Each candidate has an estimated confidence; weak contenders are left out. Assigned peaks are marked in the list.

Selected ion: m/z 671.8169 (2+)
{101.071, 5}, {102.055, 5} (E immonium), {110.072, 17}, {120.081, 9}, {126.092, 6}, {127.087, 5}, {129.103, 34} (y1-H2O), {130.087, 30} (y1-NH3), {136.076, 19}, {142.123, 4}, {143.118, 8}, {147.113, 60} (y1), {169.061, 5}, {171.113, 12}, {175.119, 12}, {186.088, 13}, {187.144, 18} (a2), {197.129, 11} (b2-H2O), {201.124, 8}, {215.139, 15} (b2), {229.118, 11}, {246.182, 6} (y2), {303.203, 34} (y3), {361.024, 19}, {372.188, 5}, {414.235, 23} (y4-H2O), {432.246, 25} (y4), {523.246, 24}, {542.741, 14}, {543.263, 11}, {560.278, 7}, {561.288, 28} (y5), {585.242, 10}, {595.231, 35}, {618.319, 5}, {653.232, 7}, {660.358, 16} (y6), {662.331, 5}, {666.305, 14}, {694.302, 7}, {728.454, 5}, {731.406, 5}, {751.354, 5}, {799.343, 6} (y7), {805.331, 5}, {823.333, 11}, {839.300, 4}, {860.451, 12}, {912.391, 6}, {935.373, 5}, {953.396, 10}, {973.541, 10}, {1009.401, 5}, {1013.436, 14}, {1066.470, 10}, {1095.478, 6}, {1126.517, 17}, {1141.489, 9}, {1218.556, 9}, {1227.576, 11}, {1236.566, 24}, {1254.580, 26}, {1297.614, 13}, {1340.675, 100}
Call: ITLTDDVEEGVK plus an aluminium ion in place of three protons (+23.958 Da), site not determined - 90%
Observed mass: 1341.619 Da

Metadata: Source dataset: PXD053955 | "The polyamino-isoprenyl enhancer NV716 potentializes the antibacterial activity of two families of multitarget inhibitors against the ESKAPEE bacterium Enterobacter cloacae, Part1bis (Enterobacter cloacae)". Source organism: Enterobacter cloacae. Cells treated overnight with probe plus NV716 were bead-lysed, clicked to desthiobiotin-PEG3-azide and enriched on streptavidin. Proteins ran briefly into a NuPAGE gel and were trypsin digested. LC-MS/MS ran on a Q Exactive Plus with HCD, label-free quantification. Recorded for this sample: strain: ATCC 23355; material: cell lysate; extract: streptavidin enrichment of click-labelled proteins. Digestion protease: trypsin. The instrument was Q Exactive Plus. The peak lists were processed by MaxQuant, which moves fragments of known charge to their 1+ m/z.